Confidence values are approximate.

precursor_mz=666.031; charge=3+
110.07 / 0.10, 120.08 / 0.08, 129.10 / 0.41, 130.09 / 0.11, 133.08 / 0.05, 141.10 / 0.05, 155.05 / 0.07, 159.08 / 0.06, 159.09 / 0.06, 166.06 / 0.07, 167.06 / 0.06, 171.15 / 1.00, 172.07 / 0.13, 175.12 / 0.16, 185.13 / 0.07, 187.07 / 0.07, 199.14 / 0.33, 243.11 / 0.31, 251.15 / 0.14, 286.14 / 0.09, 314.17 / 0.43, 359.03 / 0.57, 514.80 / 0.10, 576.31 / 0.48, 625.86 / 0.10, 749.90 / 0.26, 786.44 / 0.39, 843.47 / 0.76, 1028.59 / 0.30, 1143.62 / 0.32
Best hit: VVDALGNAIDGKGPIGSK[Formyl]TR (prob. 35%)
Neutral mass: 1995.071 Da
Ion assignments: 171.15: a2; 843.47: y8; 576.31: y5; 314.17: b3; 786.44: y7; 199.14: b2; 1143.62: y11; 243.11: internal GNA; 1028.59: y10; 749.90: y15(2+); 175.12: y1; 172.07: internal GN; 514.80: y10(2+); 286.14: internal VDA; 185.13: internal AL; 187.07: internal DA; 159.08: internal DA-CO

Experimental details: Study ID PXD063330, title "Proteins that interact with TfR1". The sample under study is from Homo sapiens. Experimental condition: material: cell lysate immunoprecipitate; genotype: stable Flag-TfR1 expression; treatment: anti-Flag pull-down (bait Flag-TfR1); extract: anti-Flag immunoprecipitation, gel-excised tryptic digest. Enzymatic digestion was performed using trypsin. The fragmentation method was HCD, and the measurements were made on Q Exactive.